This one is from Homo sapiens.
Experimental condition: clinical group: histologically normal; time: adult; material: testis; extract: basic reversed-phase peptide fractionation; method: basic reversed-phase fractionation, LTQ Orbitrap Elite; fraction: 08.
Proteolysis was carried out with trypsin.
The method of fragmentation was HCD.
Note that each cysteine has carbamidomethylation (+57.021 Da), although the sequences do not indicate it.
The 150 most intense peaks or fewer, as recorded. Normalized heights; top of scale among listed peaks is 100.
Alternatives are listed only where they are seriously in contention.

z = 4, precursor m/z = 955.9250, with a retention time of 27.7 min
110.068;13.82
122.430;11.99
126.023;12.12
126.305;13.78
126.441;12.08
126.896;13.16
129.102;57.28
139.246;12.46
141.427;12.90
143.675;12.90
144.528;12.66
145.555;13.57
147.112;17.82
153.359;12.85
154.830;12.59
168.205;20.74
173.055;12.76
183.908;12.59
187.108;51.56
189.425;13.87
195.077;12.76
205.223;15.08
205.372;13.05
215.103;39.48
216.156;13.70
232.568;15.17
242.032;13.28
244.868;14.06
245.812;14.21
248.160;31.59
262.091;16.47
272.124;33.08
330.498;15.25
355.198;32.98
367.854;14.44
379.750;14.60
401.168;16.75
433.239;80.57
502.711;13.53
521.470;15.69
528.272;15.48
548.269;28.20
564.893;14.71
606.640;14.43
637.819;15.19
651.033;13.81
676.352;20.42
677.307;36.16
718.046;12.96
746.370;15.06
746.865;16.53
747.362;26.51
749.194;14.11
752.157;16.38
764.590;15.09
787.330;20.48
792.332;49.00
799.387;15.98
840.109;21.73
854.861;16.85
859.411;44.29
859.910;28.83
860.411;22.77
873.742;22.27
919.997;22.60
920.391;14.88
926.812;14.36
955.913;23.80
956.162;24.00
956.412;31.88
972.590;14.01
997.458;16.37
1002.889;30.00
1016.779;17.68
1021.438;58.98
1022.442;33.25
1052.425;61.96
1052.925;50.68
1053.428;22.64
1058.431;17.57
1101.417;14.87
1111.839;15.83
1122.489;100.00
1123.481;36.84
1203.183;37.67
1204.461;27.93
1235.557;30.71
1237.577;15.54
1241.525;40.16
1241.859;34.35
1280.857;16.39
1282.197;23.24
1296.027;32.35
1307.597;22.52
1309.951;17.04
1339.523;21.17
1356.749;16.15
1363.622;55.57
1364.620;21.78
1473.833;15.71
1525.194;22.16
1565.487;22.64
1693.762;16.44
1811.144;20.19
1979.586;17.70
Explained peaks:
ion	m/z
y1 +K	147.11
y2 +T	248.16
y4 +GQ	433.24
y5 +N[Deamidated]	548.27
y6 +E	677.31
y7 +D	792.33
y8 +Q	920.39
y9 +T	1021.44
y10 +T	1122.49
y11 +L	1235.56
y13 +GA	1363.62
y14(2+) +K	746.37
y16(2+) +PE	859.41
y27(3+)	997.46
b2 +VD	215.10
b3 +G	272.12
b4 +E	401.17
b19(2+)	1052.43
y1-18	129.10
y9-17(2+)	502.71
a2	187.11
int PEK	355.20
y16(2+) isotope	859.91
y16(2+) 2nd isotope	860.41
y9 isotope	1022.44
b19(2+) isotope	1052.93
b19(2+) 2nd isotope	1053.43
y13 isotope	1364.62
Peptide matches:
1) VDGEDEEGKEDGREEGKEDPEKGALTTQDEN[Deamidated]GQTK (98%)
Mods: deamidation on N31; Elemental formula: C152H242N44O71; Calculated mass: 3819.6679 Da; Mass error: +0.8 ppm; Explained intensity: 43%; Organism: Homo sapiens; Observed mass: 3819.671 Da; Order not shown by the fragments: V1-D2, D5-G8, K9-D19, P20-E21, G23-A24, G32-Q33